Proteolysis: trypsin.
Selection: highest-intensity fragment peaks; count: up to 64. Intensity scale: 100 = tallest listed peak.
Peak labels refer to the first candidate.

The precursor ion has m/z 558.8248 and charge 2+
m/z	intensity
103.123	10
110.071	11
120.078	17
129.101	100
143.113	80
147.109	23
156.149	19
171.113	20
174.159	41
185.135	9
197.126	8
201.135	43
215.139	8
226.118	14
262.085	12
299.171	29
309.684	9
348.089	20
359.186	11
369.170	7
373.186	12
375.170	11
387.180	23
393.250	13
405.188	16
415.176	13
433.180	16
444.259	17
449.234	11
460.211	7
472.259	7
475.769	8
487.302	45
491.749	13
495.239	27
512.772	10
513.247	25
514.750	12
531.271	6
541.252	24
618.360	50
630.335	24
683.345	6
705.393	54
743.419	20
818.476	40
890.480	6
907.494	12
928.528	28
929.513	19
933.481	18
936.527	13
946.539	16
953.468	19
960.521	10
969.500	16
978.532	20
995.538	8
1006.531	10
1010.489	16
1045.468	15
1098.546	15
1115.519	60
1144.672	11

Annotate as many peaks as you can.
393.250 is y3 | 618.360 is y5 | 309.684 is y5++ | 705.393 is y6 | 818.476 is y7 | 946.539 is y8 | 171.113 is b2 | 299.171 is b3 | 129.101 is y1-H2O | 928.528 is y8-H2O | 929.513 is y8-NH3 | 373.186 is int PQF

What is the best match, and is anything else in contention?
GIQLSPQFVK - 0.99

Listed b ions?
b2 and b3.

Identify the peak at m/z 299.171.
The annotation at m/z 299.171 is b3, which stands for the first 3 residues (GIQ), charge 1+.

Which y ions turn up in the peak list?
y3, y5, y6, y7 and y8.

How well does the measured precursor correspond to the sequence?
m/z (calc) = 558.8242; error = +1.0 ppm.